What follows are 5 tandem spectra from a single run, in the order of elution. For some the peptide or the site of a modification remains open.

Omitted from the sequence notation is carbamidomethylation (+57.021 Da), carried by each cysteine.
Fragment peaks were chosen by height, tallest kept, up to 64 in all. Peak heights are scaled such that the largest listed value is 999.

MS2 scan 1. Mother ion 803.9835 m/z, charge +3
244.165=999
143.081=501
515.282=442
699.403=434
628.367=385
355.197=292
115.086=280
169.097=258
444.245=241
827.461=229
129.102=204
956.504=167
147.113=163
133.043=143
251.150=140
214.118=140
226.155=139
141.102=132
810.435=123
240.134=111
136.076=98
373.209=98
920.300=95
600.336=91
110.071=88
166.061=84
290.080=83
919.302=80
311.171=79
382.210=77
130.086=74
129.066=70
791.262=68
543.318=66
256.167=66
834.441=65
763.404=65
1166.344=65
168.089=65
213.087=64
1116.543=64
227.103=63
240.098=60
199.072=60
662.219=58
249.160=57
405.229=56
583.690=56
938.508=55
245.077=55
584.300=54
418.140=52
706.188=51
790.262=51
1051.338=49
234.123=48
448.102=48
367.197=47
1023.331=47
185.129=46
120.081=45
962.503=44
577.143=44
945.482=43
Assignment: AAAPAPEEEMDECEQALAAEPK with an iron(III) ion in place of three protons (+52.911 Da) (unlocalised) 90%
Protein's organism: Mus musculus
Peaks accounted for:
244.165=999 "y2"
143.081=501 "b2"
515.282=442 "y5"
699.403=434 "y7"
628.367=385 "y6"
355.197=292 "y3-H2O"
115.086=280 "a2"
169.097=258 "int. AP"
444.245=241 "y4"
827.461=229 "y8"
129.102=204 "y1-H2O"
956.504=167 "y9"
147.113=163 "y1"
133.043=143 "imm C(cam)"
251.150=140 "?"
214.118=140 "b3"
226.155=139 "y2-H2O"
141.102=132 "int. AP-CO"
810.435=123 "y8-NH3"
240.134=111 "int. AAP"
136.076=98 "?"
373.209=98 "y3"
920.300=95 "?"
600.336=91 "?"
110.071=88 "?"
166.061=84 "?"
290.080=83 "int. EC"
919.302=80 "b9"
311.171=79 "b4"
382.210=77 "b5"
130.086=74 "y1-NH3"
129.066=70 "?"
791.262=68 "?"
543.318=66 "?"
256.167=66 "int. ALA"
834.441=65 "?"
763.404=65 "?"
1166.344=65 "?"
168.089=65 "?"
213.087=64 "?"
1116.543=64 "y10"
227.103=63 "int. EP"
240.098=60 "?"
199.072=60 "?"
662.219=58 "?"
249.160=57 "?"
405.229=56 "y8-H2O^2+"
583.690=56 "?"
938.508=55 "?"
245.077=55 "int. DE"
584.300=54 "?"
418.140=52 "int. CEQ"
706.188=51 "int. PAPE[Cation:Fe]EE"
790.262=51 "b8"
1051.338=49 "?"
234.123=48 "?"
448.102=48 "int. PAPE[Cation:Fe]"
367.197=47 "?"
1023.331=47 "?"
185.129=46 "int. AL"
120.081=45 "?"
962.503=44 "?"
577.143=44 "int. PAPE[Cation:Fe]E"
945.482=43 "?"

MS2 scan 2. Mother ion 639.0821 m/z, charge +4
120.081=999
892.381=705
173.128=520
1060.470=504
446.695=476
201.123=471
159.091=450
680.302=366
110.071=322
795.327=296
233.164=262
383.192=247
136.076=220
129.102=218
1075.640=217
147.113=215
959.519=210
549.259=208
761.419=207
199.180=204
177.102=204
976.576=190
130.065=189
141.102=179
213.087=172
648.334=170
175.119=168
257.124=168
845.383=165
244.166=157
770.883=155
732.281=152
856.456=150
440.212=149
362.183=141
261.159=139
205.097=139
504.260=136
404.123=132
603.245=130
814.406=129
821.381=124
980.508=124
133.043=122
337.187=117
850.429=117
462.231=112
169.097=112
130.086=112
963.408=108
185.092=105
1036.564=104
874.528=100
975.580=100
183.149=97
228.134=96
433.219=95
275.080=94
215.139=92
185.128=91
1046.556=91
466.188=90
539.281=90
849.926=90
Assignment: AGQVVTIWASGAGATHSPPTDLVW[Trp->Kynurenin]K 40%; or another sequence or form 60%
Peaks accounted for:
120.081=999 "?"
892.381=705 "?"
173.128=520 "?"
1060.470=504 "?"
446.695=476 "?"
201.123=471 "?"
159.091=450 "imm W"
680.302=366 "?"
110.071=322 "imm H"
795.327=296 "?"
233.164=262 "?"
383.192=247 "?"
136.076=220 "?"
129.102=218 "y1-H2O"
1075.640=217 "?"
147.113=215 "y1"
959.519=210 "y8"
549.259=208 "?"
761.419=207 "?"
199.180=204 "?"
177.102=204 "?"
976.576=190 "?"
130.065=189 "?"
141.102=179 "?"
213.087=172 "?"
648.334=170 "?"
175.119=168 "?"
257.124=168 "b3"
845.383=165 "?"
244.166=157 "?"
770.883=155 "?"
732.281=152 "?"
856.456=150 "?"
440.212=149 "?"
362.183=141 "?"
261.159=139 "?"
205.097=139 "?"
504.260=136 "?"
404.123=132 "?"
603.245=130 "?"
814.406=129 "y16^2+"
821.381=124 "?"
980.508=124 "?"
133.043=122 "?"
337.187=117 "y2"
850.429=117 "y17^2+ isotope"
462.231=112 "?"
169.097=112 "y2^2+"
130.086=112 "y1-NH3"
963.408=108 "?"
185.092=105 "?"
1036.564=104 "?"
874.528=100 "?"
975.580=100 "?"
183.149=97 "?"
228.134=96 "?"
433.219=95 "?"
275.080=94 "?"
215.139=92 "?"
185.128=91 "?"
1046.556=91 "y9"
466.188=90 "?"
539.281=90 "b6-NH3"
849.926=90 "y17^2+"

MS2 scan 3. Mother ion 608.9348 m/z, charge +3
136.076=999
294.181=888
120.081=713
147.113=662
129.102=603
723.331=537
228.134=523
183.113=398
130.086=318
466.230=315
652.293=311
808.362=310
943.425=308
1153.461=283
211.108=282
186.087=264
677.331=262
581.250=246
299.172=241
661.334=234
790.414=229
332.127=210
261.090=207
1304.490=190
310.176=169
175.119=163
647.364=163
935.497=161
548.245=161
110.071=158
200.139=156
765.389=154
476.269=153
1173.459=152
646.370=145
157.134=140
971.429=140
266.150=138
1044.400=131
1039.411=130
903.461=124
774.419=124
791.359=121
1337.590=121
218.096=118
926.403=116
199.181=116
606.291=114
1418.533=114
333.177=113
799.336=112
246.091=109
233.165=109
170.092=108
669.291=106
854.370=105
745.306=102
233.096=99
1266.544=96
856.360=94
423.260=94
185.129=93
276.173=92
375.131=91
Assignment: no confident match

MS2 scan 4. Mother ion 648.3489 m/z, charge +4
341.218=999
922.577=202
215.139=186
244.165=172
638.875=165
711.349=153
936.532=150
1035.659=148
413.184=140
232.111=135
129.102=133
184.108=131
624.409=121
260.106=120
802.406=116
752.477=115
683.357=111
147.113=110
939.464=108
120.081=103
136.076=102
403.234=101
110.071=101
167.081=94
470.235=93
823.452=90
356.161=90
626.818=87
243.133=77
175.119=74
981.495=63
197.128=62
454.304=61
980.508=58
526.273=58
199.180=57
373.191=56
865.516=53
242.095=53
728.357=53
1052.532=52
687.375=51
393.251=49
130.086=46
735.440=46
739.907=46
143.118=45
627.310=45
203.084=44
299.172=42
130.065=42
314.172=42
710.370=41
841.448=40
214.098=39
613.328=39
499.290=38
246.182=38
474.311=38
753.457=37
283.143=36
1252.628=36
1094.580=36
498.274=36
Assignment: EIEELKQELILAEIHN[Deamidated]GVEQVR 85%; or another sequence or form 15%
Mods: deamidation on N16
Share of listed intensity explained: 21%
Protein's organism: Mus musculus
Peaks accounted for:
341.218=999 "?"
922.577=202 "?"
215.139=186 "a2"
244.165=172 "?"
638.875=165 "?"
711.349=153 "?"
936.532=150 "?"
1035.659=148 "?"
413.184=140 "?"
232.111=135 "?"
129.102=133 "?"
184.108=131 "?"
624.409=121 "?"
260.106=120 "?"
802.406=116 "y7"
752.477=115 "?"
683.357=111 "y12^2+"
147.113=110 "?"
939.464=108 "y8"
120.081=103 "?"
136.076=102 "?"
403.234=101 "?"
110.071=101 "imm H"
167.081=94 "?"
470.235=93 "y8^2+"
823.452=90 "?"
356.161=90 "?"
626.818=87 "y11^2+"
243.133=77 "b2"
175.119=74 "y1"
981.495=63 "b8-H2O"
197.128=62 "?"
454.304=61 "?"
980.508=58 "?"
526.273=58 "?"
199.180=57 "?"
373.191=56 "?"
865.516=53 "?"
242.095=53 "?"
728.357=53 "?"
1052.532=52 "?"
687.375=51 "y6"
393.251=49 "?"
130.086=46 "?"
735.440=46 "?"
739.907=46 "y13^2+"
143.118=45 "?"
627.310=45 "?"
203.084=44 "?"
299.172=42 "?"
130.065=42 "?"
314.172=42 "int. LAE"
710.370=41 "?"
841.448=40 "?"
214.098=39 "?"
613.328=39 "b10^2+"
499.290=38 "int. ELKQ"
246.182=38 "?"
474.311=38 "?"
753.457=37 "?"
283.143=36 "?"
1252.628=36 "y11"
1094.580=36 "b9-H2O"
498.274=36 "?"

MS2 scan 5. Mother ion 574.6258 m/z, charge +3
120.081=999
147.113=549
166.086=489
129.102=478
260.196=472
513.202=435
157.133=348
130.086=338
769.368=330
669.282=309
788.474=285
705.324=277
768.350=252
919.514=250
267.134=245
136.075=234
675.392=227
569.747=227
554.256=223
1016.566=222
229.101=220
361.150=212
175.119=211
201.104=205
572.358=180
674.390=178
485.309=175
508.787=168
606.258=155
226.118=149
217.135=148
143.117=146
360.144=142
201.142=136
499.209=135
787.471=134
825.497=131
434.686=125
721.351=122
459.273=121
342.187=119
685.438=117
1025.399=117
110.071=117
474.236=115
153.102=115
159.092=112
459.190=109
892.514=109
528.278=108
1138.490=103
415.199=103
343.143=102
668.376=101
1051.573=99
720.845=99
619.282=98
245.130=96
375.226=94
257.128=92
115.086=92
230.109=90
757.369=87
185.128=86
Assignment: ALPFWNEEIVPQIK + a potassium ion in place of a proton (+37.956 Da) (site open) 90%
Protein's organism: Mus musculus
Peaks accounted for:
120.081=999 "imm F"
147.113=549 "y1"
166.086=489 "?"
129.102=478 "y1-H2O"
260.196=472 "y2"
513.202=435 "?"
157.133=348 "a2"
130.086=338 "y1-NH3"
769.368=330 "y12^2+"
669.282=309 "?"
788.474=285 "?"
705.324=277 "?"
768.350=252 "?"
919.514=250 "?"
267.134=245 "?"
136.075=234 "?"
675.392=227 "?"
569.747=227 "?"
554.256=223 "?"
1016.566=222 "?"
229.101=220 "?"
361.150=212 "?"
175.119=211 "?"
201.104=205 "?"
572.358=180 "?"
674.390=178 "?"
485.309=175 "y4"
508.787=168 "?"
606.258=155 "?"
226.118=149 "?"
217.135=148 "?"
143.117=146 "?"
360.144=142 "?"
201.142=136 "?"
499.209=135 "?"
787.471=134 "?"
825.497=131 "?"
434.686=125 "?"
721.351=122 "y11^2+ isotope"
459.273=121 "?"
342.187=119 "?"
685.438=117 "?"
1025.399=117 "b8"
110.071=117 "?"
474.236=115 "?"
153.102=115 "?"
159.092=112 "imm W"
459.190=109 "?"
892.514=109 "?"
528.278=108 "?"
1138.490=103 "b9"
415.199=103 "?"
343.143=102 "?"
668.376=101 "?"
1051.573=99 "?"
720.845=99 "y11^2+"
619.282=98 "?"
245.130=96 "?"
375.226=94 "?"
257.128=92 "?"
115.086=92 "?"
230.109=90 "?"
757.369=87 "?"
185.128=86 "b2"

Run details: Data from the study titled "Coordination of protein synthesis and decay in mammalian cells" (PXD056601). Species of origin: Mus musculus. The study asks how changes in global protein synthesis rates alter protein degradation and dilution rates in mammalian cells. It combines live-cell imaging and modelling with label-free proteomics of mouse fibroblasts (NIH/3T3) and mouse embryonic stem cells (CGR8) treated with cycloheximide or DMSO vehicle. Enzyme: trypsin. Fragmentation by HCD; spectra measured on Orbitrap Exploris 480.